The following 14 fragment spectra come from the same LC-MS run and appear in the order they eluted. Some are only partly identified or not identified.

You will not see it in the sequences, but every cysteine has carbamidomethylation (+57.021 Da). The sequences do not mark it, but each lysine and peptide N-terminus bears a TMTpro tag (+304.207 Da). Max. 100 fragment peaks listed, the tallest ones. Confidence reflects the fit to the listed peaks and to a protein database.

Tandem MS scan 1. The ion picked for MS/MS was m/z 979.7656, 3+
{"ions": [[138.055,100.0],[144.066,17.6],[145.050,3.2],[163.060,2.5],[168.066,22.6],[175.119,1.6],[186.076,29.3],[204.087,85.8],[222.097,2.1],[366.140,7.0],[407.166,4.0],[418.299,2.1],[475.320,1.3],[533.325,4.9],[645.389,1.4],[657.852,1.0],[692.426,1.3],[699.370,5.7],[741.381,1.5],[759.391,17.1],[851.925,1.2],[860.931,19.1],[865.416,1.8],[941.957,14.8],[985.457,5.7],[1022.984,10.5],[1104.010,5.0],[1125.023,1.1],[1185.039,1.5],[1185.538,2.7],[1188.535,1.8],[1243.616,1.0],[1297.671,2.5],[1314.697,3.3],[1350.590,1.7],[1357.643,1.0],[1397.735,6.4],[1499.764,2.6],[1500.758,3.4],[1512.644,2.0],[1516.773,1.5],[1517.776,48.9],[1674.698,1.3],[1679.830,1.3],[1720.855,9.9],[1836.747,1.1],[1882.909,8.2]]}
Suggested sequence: LDGSTN(HexNAc4Hex5)FTR (prob. 0.90)
Modified residues: an N-glycan of composition HexNAc4Hex5 on N6 | Calculated mass: 2936.2716 Da | Mass error: +1.1 ppm | Protein: Fibroleukin (FGL2, Q14314) | Order not fixed by the main ion series: G3-T8
Explained peaks:
138.055,oxonium HexNAc fragment
144.066,oxonium HexNAc fragment
168.066,oxonium HexNAc-2H2O
175.119,y1
186.076,oxonium HexNAc-H2O
204.087,oxonium HexNAc
366.140,oxonium HexHexNAc
418.299,b1
533.325,b2
657.852,Y0 2+
759.391,Y1 2+
860.931,Y2 2+
941.957,Y3 2+
1022.984,Y4 2+
1104.010,Y5 2+
1314.697,Y0
1517.776,Y1
1720.855,Y2
1882.909,Y3

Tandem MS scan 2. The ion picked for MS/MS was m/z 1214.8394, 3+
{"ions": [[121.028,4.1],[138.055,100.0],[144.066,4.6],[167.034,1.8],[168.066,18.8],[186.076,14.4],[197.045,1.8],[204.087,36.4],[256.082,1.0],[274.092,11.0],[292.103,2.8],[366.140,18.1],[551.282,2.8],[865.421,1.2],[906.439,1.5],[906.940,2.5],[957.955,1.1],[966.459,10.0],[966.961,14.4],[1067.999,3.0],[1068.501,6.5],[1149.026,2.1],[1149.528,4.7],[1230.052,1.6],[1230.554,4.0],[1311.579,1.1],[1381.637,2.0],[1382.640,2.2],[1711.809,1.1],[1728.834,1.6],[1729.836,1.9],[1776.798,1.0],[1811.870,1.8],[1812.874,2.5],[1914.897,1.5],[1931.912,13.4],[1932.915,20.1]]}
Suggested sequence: unassigned

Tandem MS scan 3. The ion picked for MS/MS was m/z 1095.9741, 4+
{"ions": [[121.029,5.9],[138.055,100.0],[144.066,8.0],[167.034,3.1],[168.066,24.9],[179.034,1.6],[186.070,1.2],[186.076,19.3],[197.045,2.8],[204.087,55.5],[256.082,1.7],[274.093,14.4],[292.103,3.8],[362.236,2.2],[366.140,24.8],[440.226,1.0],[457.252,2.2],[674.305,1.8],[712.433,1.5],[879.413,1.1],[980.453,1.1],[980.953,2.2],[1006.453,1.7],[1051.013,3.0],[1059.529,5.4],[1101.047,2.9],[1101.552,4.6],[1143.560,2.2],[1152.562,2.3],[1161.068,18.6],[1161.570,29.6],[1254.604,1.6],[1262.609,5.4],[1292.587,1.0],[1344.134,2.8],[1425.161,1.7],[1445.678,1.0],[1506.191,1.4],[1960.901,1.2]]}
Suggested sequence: GPPGVNGTQGFQGCPGQR, glycosylated (about 2263 Da of glycan, composition uncertain) (prob. 0.90)
Explained peaks:
138.055,oxonium HexNAc fragment
144.066,oxonium HexNAc fragment
168.066,oxonium HexNAc-2H2O
186.076,oxonium HexNAc-H2O
204.087,oxonium HexNAc
274.093,oxonium NeuAc-H2O
292.103,oxonium NeuAc
362.236,b1
366.140,oxonium HexHexNAc
440.226,y4-NH3
457.252,y4
674.305,y6
712.433,b5
1006.453,y9
1059.529,Y0 2+
1161.068,Y1 2+
1161.570,Y1 2+ iso1
1262.609,Y2 2+
1292.587,y12

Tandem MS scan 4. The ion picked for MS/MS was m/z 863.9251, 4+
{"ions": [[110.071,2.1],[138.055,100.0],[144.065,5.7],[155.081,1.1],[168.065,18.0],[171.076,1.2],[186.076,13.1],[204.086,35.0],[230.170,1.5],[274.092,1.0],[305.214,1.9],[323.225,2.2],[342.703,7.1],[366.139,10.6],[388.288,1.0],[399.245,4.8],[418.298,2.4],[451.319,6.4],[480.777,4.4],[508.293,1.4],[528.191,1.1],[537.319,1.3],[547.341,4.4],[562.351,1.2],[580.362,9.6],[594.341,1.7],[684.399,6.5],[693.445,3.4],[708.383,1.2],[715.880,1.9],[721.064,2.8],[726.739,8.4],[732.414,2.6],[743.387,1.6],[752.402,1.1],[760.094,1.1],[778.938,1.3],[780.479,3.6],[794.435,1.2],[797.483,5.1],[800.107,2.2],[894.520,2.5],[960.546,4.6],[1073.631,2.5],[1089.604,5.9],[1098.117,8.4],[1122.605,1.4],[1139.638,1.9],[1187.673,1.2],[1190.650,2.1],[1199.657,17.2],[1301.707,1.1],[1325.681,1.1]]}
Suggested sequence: LEHLYLNN(HexNAc3Hex4)NSIEK (prob. 0.90)
Modified residues: an N-glycan of composition HexNAc3Hex4 on N8 | Calculated mass: 3451.6737 Da | Mass error: -0.7 ppm | Protein: Prolargin (PRELP, P51888) | Order not fixed by the main ion series: none
Explained peaks:
110.071,H immonium
138.055,oxonium HexNAc fragment
144.065,oxonium HexNAc fragment
168.065,oxonium HexNAc-2H2O
186.076,oxonium HexNAc-H2O
204.086,oxonium HexNAc
305.214,whole tag
342.703,b3 2+
366.139,oxonium HexHexNAc
399.245,b4 2+
418.298,b1
451.319,y1
480.777,b5 2+
528.191,oxonium Hex2HexNAc
537.319,b6 2+
547.341,b2
562.351,y2-H2O
580.362,y2
594.341,b7 2+
684.399,b3
693.445,y3
708.383,b9 2+
732.414,Y0 3+
743.387,b10-NH3 2+
780.479,y4
797.483,b4
800.107,Y1 3+
894.520,y5
960.546,b5
1073.631,b6
1098.117,Y0 2+
1122.605,y7
1187.673,b7
1199.657,Y1 2+
1301.707,b8

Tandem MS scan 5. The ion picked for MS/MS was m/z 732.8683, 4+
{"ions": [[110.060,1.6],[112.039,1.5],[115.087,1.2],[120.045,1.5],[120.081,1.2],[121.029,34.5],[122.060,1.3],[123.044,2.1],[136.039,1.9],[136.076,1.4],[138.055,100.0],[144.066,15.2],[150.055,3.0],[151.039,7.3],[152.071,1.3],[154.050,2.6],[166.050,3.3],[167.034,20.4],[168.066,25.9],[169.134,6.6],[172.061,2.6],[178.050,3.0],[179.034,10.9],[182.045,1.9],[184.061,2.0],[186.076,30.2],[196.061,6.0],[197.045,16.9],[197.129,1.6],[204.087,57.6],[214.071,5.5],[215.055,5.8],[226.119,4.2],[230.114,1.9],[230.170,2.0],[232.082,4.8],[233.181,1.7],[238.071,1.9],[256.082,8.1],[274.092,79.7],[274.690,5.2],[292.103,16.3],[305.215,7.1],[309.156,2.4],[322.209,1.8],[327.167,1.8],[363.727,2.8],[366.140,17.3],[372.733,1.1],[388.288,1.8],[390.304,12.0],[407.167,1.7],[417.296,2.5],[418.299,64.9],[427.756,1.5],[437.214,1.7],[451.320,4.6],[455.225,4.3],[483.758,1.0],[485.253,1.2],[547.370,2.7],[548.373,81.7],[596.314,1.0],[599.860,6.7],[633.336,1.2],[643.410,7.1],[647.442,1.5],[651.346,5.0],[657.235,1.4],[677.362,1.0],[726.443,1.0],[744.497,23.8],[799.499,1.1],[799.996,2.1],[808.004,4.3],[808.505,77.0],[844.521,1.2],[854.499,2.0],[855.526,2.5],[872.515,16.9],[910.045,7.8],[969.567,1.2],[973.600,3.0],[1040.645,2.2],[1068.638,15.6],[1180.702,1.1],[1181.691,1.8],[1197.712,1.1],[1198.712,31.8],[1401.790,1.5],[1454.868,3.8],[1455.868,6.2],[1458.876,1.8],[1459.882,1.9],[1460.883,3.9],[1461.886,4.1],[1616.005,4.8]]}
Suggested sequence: IPQT(O-HexNAc2Hex2NeuAc2)QPVPK (prob. 0.90)
Modified residues: O-linked sugar of composition HexNAc2Hex2NeuAc2 on T4 | Calculated mass: 2927.4507 Da | Mass error: -2.2 ppm | Protein: Target of Nesh-SH3 (ABI3BP, Q7Z7G0) | Order not fixed by the main ion series: P2-Q3, T4-Q5
Explained peaks:
138.055,oxonium HexNAc fragment
144.066,oxonium HexNAc fragment
168.066,oxonium HexNAc-2H2O
169.134,int PV-CO
186.076,oxonium HexNAc-H2O
197.129,int PV
204.087,oxonium HexNAc
226.119,int PQ
230.114,int QT
274.092,oxonium NeuAc-H2O
274.690,y2 2+
292.103,oxonium NeuAc
305.215,whole tag
309.156,int PQT-H2O
327.167,int PQT
366.140,oxonium HexHexNAc
390.304,a1
418.299,b1
451.320,y1
455.225,int PQTQ
548.373,y2
599.860,y8 2+
643.410,b3
647.442,y3
651.346,int PQTQPV
657.235,oxonium HexHexNAcNeuAc
726.443,b4-H2O
744.497,y4
808.505,Y0 2+
844.521,a5
854.499,b5-H2O
855.526,y5-NH3
872.515,b5
910.045,Y1 2+
969.567,b6
973.600,y6
1040.645,a7
1068.638,b7
1180.702,y8-H2O
1181.691,y8-NH3
1198.712,y8
1616.005,Y0

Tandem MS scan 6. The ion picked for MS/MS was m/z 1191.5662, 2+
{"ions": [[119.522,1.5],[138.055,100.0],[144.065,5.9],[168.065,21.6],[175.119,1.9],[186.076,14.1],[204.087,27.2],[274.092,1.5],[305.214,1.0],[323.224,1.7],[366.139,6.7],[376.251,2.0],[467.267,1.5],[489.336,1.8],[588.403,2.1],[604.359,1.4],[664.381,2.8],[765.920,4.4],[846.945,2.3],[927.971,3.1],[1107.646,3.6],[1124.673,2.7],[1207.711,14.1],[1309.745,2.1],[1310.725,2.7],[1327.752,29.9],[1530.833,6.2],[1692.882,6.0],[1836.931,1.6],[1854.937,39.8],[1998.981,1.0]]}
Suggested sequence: ALVN(HexNAc3Hex4)FTR (prob. 0.90)
Modified residues: an N-glycan of composition HexNAc3Hex4 on N4 | Calculated mass: 2381.1168 Da | Mass error: +0.4 ppm | Protein: Basement membrane-specific heparan sulfate proteoglycan core protein (HSPG2, P98160) | Order not fixed by the main ion series: N4-T6
Explained peaks:
138.055,oxonium HexNAc fragment
144.065,oxonium HexNAc fragment
168.065,oxonium HexNAc-2H2O
175.119,y1
186.076,oxonium HexNAc-H2O
204.087,oxonium HexNAc
305.214,whole tag
366.139,oxonium HexHexNAc
376.251,b1
489.336,b2
588.403,b3
664.381,Y1 2+
765.920,Y2 2+
846.945,Y3 2+
927.971,Y4 2+
1124.673,Y0
1327.752,Y1
1530.833,Y2
1692.882,Y3
1854.937,Y4

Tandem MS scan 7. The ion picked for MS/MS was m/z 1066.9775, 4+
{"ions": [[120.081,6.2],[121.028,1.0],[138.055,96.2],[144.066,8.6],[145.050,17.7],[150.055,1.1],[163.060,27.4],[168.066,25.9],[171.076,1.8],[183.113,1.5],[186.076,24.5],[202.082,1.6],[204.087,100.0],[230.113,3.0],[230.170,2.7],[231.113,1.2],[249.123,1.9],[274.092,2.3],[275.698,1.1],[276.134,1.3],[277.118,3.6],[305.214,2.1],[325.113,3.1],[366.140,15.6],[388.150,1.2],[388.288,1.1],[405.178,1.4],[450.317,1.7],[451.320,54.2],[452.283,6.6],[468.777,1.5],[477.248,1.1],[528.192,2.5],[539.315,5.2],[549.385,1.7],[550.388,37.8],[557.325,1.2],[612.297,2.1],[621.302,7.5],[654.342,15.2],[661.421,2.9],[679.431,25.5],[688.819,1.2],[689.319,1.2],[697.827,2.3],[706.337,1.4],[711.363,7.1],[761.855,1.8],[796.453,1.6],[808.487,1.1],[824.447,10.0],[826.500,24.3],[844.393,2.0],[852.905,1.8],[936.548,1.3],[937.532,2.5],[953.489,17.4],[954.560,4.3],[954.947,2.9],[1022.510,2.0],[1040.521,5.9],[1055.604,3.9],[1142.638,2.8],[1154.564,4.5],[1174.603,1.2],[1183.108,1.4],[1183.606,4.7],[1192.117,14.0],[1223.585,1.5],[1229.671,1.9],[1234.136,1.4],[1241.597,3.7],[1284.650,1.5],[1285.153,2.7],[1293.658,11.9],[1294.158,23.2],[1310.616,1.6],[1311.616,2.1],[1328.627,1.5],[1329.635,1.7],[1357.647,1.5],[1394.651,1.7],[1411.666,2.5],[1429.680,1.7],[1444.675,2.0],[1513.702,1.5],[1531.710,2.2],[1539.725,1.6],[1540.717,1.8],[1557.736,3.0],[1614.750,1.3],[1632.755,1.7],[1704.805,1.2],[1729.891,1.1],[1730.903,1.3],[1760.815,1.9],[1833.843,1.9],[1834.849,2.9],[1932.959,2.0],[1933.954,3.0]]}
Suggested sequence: FSDGLESNSSTQFEVK, glycosylated (about 1882 Da of glycan, composition uncertain) (prob. 0.90)
Explained peaks:
120.081,F immonium
138.055,oxonium HexNAc fragment
144.066,oxonium HexNAc fragment
168.066,oxonium HexNAc-2H2O
186.076,oxonium HexNAc-H2O
202.082,int SN
204.087,oxonium HexNAc
230.113,int TQ
249.123,int FE-CO
274.092,oxonium NeuAc-H2O
275.698,y2 2+
276.134,int QF
277.118,int FE
305.214,whole tag
366.140,oxonium HexHexNAc
405.178,int QFE
451.320,y1
452.283,b1
468.777,y5-H2O 2+
528.192,oxonium Hex2HexNAc
539.315,b2
550.388,y2
654.342,b3
661.421,y3-H2O
679.431,y3
711.363,b4
796.453,a5
808.487,y4-H2O
824.447,b5
826.500,y4
936.548,y5-H2O
937.532,y5-NH3
953.489,b6
954.560,y5
1022.510,b7-H2O
1040.521,b7
1055.604,y6
1142.638,y7
1154.564,b8
1192.117,Y0 2+
1223.585,b9-H2O
1229.671,y8
1241.597,b9
1293.658,Y1 2+
1294.158,Y1 2+ iso1
1310.616,b10-H2O
1311.616,b10-H2O iso1
1328.627,b10
1329.635,b10 iso1
1411.666,b11-H2O
1429.680,b11
1539.725,b12-H2O
1540.717,b12-NH3
1557.736,b12
1704.805,b13
1729.891,y13
1730.903,y13 iso1
1833.843,b14
1834.849,b14 iso1

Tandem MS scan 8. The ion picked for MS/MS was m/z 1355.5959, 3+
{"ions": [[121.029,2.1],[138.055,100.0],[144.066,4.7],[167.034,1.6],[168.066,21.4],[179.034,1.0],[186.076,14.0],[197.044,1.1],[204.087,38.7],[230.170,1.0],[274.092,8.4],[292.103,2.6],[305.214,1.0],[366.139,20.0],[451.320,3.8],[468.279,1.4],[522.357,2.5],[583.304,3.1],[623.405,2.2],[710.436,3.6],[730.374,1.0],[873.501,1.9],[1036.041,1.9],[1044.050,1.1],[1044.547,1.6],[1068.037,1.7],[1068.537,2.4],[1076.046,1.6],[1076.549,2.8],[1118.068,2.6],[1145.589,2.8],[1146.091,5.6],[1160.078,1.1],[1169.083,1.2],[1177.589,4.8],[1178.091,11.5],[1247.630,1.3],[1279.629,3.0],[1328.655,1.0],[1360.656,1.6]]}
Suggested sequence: YDFN(HexNAc4Hex5NeuAc1)SSM(ox)LYSTAK (prob. 0.90)
Modified residues: an N-glycan of composition HexNAc4Hex5NeuAc1 on N4 and oxidation on M7 | Calculated mass: 4063.7621 Da | Mass error: +0.9 ppm | Protein: Apolipoprotein B-100 (APOB, P04114) | Order not fixed by the main ion series: N4-L8
Explained peaks:
138.055,oxonium HexNAc fragment
144.066,oxonium HexNAc fragment
168.066,oxonium HexNAc-2H2O
186.076,oxonium HexNAc-H2O
204.087,oxonium HexNAc
274.092,oxonium NeuAc-H2O
292.103,oxonium NeuAc
305.214,whole tag
366.139,oxonium HexHexNAc
451.320,y1
468.279,b1
522.357,y2
583.304,b2
623.405,y3
710.436,y4
730.374,b3
873.501,y5
1076.046,Y0 2+
1076.549,Y0 2+ iso1
1177.589,Y1 2+
1178.091,Y1 2+ iso1

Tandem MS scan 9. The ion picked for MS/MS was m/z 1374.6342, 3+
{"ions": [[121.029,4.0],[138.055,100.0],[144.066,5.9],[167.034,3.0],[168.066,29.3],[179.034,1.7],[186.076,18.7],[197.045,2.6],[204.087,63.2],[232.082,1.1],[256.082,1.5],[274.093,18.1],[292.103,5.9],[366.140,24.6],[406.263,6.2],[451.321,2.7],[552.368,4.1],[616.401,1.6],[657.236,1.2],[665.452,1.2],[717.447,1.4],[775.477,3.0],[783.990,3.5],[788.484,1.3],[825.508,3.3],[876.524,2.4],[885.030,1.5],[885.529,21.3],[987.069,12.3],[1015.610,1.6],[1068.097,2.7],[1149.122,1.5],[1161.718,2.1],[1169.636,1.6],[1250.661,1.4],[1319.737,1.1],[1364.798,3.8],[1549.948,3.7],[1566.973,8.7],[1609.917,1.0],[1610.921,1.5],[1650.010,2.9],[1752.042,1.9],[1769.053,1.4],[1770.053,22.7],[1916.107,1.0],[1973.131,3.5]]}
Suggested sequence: TPLTAN(HexNAc5Hex5Fuc1NeuAc2)ITK with an M+1 precursor (prob. 0.90)
Modified residues: an N-glycan of composition HexNAc5Hex5Fuc1NeuAc2 on N6 | Calculated mass: 4119.8735 Da | Order not fixed by the main ion series: P2-L3
Explained peaks:
138.055,oxonium HexNAc fragment
144.066,oxonium HexNAc fragment
168.066,oxonium HexNAc-2H2O
186.076,oxonium HexNAc-H2O
204.087,oxonium HexNAc
274.093,oxonium NeuAc-H2O
292.103,oxonium NeuAc
366.140,oxonium HexHexNAc
406.263,b1
451.321,y1
552.368,y2
616.401,b3
657.236,oxonium HexHexNAcNeuAc
665.452,y3
717.447,b4
783.990,Y0 2+
788.484,b5
885.529,Y1 2+
987.069,Y2 2+
1015.610,b7
1068.097,Y3 2+
1149.122,Y4 2+
1161.718,y8
1566.973,Y0
1770.053,Y1
1916.107,Y1+Fuc
1973.131,Y2

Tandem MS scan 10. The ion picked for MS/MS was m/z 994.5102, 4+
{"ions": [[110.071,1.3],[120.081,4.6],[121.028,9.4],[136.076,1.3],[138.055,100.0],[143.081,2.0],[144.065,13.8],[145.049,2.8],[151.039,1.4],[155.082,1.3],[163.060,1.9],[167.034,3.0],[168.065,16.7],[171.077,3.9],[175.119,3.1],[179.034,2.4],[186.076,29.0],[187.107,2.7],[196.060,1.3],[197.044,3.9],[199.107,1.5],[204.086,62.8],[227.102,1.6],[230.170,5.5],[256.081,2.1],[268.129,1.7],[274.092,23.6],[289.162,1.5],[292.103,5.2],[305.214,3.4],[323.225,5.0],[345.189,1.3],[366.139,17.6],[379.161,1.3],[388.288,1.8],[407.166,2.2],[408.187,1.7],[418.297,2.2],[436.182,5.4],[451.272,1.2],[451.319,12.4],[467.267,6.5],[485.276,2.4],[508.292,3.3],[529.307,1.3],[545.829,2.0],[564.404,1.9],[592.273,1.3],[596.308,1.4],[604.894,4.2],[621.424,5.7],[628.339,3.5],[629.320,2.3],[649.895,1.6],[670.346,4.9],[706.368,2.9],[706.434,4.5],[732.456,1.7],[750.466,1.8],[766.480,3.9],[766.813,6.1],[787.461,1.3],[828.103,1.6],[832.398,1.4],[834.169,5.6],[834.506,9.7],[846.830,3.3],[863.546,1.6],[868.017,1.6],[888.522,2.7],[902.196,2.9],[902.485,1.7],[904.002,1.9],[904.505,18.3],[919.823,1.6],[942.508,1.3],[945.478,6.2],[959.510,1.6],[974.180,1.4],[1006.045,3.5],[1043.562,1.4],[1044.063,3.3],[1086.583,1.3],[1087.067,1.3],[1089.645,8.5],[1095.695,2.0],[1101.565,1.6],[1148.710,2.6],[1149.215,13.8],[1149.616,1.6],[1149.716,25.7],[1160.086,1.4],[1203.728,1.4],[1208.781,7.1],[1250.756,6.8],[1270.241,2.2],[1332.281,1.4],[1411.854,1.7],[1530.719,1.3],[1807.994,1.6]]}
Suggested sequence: KSATVIPEIEGIK, carrying O-linked sugar of composition HexNAc3Hex3NeuAc2 (+1677.587 Da) at an undetermined site (prob. 0.90)
Explained peaks:
138.055,oxonium HexNAc fragment
144.065,oxonium HexNAc fragment
168.065,oxonium HexNAc-2H2O
186.076,oxonium HexNAc-H2O
199.107,int PE-CO
204.086,oxonium HexNAc
227.102,int PE
274.092,oxonium NeuAc-H2O
292.103,oxonium NeuAc
305.214,whole tag
366.139,oxonium HexHexNAc
451.319,y1
564.404,y2
604.894,b6 2+
621.424,y3
732.456,y4-H2O
750.466,y4
766.480,Y0 3+
766.813,Y0 3+ iso1
834.169,Y1 3+
834.506,Y1 3+ iso1
863.546,y5
1089.645,y7
1095.695,b5
1149.215,Y0 2+
1149.716,Y0 2+ iso1
1208.781,b6
1250.756,Y1 2+

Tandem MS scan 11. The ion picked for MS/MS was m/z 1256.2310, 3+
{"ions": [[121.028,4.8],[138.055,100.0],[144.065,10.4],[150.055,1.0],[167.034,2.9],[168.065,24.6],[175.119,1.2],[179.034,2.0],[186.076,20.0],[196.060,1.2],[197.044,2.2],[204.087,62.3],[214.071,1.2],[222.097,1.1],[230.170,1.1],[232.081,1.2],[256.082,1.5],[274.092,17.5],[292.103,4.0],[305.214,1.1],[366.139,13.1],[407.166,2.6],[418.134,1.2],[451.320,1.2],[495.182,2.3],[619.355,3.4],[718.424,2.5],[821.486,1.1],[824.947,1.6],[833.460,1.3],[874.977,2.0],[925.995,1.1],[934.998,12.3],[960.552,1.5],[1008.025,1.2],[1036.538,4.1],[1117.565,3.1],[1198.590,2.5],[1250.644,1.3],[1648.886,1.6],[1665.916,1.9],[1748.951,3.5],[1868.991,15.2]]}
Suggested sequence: N(HexNAc5Hex4Fuc1NeuAc1)ASEIEVPFVTR (prob. 0.90)
Modified residues: an N-glycan of composition HexNAc5Hex4Fuc1NeuAc1 on N1 | Calculated mass: 3765.6673 Da | Mass error: +1.0 ppm | Protein: Glia-derived nexin (SERPINE2, P07093) | Order not fixed by the main ion series: N1-E4, I5-E6, P8-T11
Explained peaks:
138.055,oxonium HexNAc fragment
144.065,oxonium HexNAc fragment
168.065,oxonium HexNAc-2H2O
175.119,y1
186.076,oxonium HexNAc-H2O
204.087,oxonium HexNAc
274.092,oxonium NeuAc-H2O
292.103,oxonium NeuAc
305.214,whole tag
366.139,oxonium HexHexNAc
619.355,y5
718.424,y6
833.460,Y0 2+
934.998,Y1 2+
960.552,y8
1008.025,Y1+Fuc 2+
1036.538,Y2 2+
1117.565,Y3 2+
1198.590,Y4 2+
1665.916,Y0
1868.991,Y1

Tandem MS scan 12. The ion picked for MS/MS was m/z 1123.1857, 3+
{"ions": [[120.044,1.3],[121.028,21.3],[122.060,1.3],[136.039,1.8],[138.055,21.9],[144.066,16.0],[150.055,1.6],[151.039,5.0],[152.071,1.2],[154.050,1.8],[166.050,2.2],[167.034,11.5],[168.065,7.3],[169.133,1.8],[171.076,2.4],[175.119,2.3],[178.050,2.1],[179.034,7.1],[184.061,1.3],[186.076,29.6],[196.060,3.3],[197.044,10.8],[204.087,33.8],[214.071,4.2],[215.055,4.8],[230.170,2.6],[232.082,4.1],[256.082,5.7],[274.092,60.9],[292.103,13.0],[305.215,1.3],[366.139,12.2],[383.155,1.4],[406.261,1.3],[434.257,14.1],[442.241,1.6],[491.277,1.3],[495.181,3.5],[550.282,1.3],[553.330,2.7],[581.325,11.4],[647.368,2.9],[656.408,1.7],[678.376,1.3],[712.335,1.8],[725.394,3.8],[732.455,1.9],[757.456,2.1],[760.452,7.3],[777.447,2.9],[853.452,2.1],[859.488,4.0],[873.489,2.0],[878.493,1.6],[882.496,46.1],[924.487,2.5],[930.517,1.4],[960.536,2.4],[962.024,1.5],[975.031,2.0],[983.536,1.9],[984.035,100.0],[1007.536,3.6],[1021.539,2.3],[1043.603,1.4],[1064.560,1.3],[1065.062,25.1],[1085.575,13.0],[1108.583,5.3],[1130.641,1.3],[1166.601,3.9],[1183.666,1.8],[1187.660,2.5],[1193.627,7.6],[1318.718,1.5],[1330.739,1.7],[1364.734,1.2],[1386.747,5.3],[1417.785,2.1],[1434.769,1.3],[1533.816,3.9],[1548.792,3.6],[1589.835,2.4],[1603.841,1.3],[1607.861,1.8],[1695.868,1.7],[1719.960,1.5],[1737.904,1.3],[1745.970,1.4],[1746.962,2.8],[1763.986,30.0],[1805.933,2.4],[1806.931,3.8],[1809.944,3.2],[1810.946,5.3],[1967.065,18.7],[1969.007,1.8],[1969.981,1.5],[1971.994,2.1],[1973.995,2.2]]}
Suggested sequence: EFPVTETPLVTAR with O-linked sugar of composition HexNAc2Hex2NeuAc3 (+1603.551 Da) (unlocalised) (prob. 0.90)
Explained peaks:
138.055,oxonium HexNAc fragment
144.066,oxonium HexNAc fragment
168.065,oxonium HexNAc-2H2O
175.119,y1
186.076,oxonium HexNAc-H2O
204.087,oxonium HexNAc
274.092,oxonium NeuAc-H2O
292.103,oxonium NeuAc
305.215,whole tag
366.139,oxonium HexHexNAc
406.261,a1
434.257,b1
553.330,a2
581.325,b2
656.408,y6
678.376,b3
757.456,y7
777.447,b4
878.493,b5
882.496,Y0 2+
984.035,Y1 2+
1007.536,b6
1108.583,b7
1183.666,y11
1318.718,b9
1330.739,y12
1417.785,b10
1763.986,Y0
1967.065,Y1

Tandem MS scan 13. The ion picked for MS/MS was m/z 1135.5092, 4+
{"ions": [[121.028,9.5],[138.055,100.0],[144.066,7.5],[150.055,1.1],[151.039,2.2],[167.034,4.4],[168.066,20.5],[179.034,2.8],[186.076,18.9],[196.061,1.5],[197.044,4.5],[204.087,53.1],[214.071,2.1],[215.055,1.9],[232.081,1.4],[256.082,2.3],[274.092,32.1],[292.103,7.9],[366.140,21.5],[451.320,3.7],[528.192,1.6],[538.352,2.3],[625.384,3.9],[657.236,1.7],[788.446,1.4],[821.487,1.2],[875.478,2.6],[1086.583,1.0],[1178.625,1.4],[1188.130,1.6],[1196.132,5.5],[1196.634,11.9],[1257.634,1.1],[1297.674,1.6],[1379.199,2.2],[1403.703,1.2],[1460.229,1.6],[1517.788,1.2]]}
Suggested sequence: NETYQLFLSYSSK plus an N-glycan near 2351 Da; its composition is open (prob. 0.90)
Explained peaks:
138.055,oxonium HexNAc fragment
144.066,oxonium HexNAc fragment
168.066,oxonium HexNAc-2H2O
186.076,oxonium HexNAc-H2O
204.087,oxonium HexNAc
366.140,oxonium HexHexNAc
451.320,y1
528.192,oxonium Hex2HexNAc
538.352,y2
625.384,y3
788.446,y4
875.478,y5
1196.132,Y1 2+
1196.634,Y1 2+ iso1
1297.674,Y2 2+

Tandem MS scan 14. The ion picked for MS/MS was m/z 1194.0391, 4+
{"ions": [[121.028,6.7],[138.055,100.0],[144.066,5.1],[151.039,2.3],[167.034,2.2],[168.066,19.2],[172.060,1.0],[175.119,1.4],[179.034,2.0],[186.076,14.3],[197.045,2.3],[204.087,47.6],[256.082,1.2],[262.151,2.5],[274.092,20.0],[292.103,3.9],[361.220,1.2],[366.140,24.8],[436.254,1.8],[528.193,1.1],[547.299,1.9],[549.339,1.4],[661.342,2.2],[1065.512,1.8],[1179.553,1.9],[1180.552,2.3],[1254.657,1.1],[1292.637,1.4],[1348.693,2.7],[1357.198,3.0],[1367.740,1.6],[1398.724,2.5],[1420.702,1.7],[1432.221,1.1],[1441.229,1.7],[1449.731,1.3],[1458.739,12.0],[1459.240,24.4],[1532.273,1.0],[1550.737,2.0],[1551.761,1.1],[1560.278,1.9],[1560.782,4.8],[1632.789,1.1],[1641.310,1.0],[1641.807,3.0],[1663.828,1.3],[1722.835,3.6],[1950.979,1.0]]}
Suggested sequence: MLNTSSLLEQLNEQFNWVSR, glycosylated (about 2060 Da of glycan, composition uncertain) (prob. 0.90)
Explained peaks:
138.055,oxonium HexNAc fragment
144.066,oxonium HexNAc fragment
168.066,oxonium HexNAc-2H2O
175.119,y1
186.076,oxonium HexNAc-H2O
204.087,oxonium HexNAc
262.151,y2
274.092,oxonium NeuAc-H2O
292.103,oxonium NeuAc
361.220,y3
366.140,oxonium HexHexNAc
436.254,b1
528.193,oxonium Hex2HexNAc
547.299,y4
549.339,b2
661.342,y5
1065.512,y8
1179.553,y9
1180.552,y9 iso1
1292.637,y10
1357.198,Y0 2+
1420.702,y11
1458.739,Y1 2+
1459.240,Y1 2+ iso1
1560.278,Y2 2+
1560.782,Y2 2+ iso1
1641.310,Y3 2+
1641.807,Y3 2+ iso1

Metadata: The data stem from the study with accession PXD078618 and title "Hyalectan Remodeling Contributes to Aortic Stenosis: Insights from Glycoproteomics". Taxon: Homo sapiens. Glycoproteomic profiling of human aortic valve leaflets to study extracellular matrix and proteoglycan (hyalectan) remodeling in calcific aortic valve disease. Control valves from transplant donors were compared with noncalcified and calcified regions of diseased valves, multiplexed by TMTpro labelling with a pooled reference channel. Sample conditions: material: aortic valve leaflet; extract: guanidine HCl extract, glycopeptide enriched (HILIC-Z); multiplexed groups: control valve, noncalcified and calcified regions of diseased valve, pooled reference. Enzymatic digestion was performed using trypsin. The peptide ions were fragmented by HCD; the mass spectrometer was Orbitrap Ascend.